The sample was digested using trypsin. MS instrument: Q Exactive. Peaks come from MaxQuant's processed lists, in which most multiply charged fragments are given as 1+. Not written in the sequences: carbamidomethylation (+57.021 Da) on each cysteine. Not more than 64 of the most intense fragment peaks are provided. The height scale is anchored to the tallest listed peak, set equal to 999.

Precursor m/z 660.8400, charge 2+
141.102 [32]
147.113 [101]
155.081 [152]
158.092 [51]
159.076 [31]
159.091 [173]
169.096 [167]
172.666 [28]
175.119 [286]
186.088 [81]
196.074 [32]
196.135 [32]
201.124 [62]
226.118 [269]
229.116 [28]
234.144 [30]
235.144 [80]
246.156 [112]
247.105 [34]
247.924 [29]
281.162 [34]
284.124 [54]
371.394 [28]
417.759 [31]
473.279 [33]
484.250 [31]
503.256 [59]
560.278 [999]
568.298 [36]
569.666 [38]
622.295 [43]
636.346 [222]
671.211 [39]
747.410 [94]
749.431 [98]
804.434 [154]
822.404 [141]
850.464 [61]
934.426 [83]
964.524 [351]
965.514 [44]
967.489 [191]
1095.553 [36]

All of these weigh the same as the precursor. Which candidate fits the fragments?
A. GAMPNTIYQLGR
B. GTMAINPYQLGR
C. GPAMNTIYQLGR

It is C, GPAMNTIYQLGR. The counts of b and y ions that match are 6 for A, 4 for B and 9 for C.

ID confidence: 99%
Matched peaks: 155.08: b2 | 158.09: y1-NH3 | 175.12: y1 | 226.12: b3 | 473.28: y4 | 636.35: y5 | 749.43: y6 | 850.46: y7 | 964.52: y8 | 1095.55: y9